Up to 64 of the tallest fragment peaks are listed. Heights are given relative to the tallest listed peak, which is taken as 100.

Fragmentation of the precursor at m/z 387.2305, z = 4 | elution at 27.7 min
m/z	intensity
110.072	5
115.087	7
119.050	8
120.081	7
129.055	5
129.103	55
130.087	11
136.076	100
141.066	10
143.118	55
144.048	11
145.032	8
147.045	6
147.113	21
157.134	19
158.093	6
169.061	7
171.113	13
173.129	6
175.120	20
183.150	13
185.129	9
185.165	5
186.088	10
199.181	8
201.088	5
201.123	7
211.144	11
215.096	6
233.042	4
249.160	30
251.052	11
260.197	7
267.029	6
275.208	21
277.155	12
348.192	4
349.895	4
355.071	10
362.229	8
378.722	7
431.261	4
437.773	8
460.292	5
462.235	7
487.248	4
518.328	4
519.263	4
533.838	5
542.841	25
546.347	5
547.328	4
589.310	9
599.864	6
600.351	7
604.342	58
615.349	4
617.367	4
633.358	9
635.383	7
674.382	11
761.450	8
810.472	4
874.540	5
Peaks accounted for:
* 147.113 = y1
* 275.208 = y2
* 518.328 = y4
* 633.358 = y5
* 761.450 = y6
* 874.540 = y7
* 437.773 = y7++
* 542.841 = y9++
* 362.229 = y9+++
* 599.864 = y10++
* 635.383 = y11++
* 277.155 = b2
* 348.192 = b3
* 462.235 = b4
* 129.103 = y1-H2O
* 130.087 = y1-NH3
* 615.349 = y5-H2O
* 533.838 = y9-H2O++
* 249.160 = a2
* 136.076 = immonium Y
Match: YLANPLIKDKDKK
Match probability: 0.99
Mods: none
Molecular formula: C71H120N18O20
Precursor mass error: +0.2 ppm
Share of listed intensity explained: 44%
Bond coverage: 9 of 12
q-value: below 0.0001
Source protein: ATP synthase subunit delta, chloroplastic (atpD, D1J796)
Location: 60-72
Organism: Ectocarpus siliculosus
Precursor neutral mass: 1544.893 Da
Stretches of unproven order: Y1-L2, P5-L6, K10-D11

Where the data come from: Origin (species): Ectocarpus siliculosus. Sample details: strain: Ec32; material: histones from isolated nuclei; extract: acid-extracted histones, SDS-PAGE gel band, protease digest. The protease used was trypsin. Spectra from Q Exactive HF-X, fragmentation method HCD.